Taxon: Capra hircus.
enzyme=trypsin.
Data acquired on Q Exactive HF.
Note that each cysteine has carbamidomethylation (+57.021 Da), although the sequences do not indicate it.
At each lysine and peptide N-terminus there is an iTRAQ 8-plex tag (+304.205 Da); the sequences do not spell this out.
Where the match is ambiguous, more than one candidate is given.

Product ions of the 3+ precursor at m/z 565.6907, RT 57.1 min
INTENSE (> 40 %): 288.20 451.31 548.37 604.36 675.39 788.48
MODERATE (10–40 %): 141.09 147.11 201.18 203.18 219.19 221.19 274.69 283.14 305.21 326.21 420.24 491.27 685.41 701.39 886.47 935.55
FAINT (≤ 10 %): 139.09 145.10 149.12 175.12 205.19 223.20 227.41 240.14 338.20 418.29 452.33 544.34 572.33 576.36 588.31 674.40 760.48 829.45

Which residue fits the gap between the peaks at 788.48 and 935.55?
The match is phenylalanine (F): gap 147.07, residue mass 147.07.

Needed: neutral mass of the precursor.
A neutral mass of 1694.050 Da follows from (m/z − 1.00728) × 3.

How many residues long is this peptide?
The peptide is 10 residues long.

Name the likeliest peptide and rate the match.
1) N[Deamidated]ALALFVLPK: 99%

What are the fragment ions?
b_4 675.39, y_2 548.37, b_5 788.48, b_3 604.36, y_1 451.31, y_2++ 274.69, b_2 491.27, b_1 420.24, b_6 935.55, cleaved tag 305.21, a_5 760.48, a_3 576.36

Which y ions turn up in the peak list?
y1 and y2.

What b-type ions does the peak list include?
b1, b2, b3, b4, b5 and b6.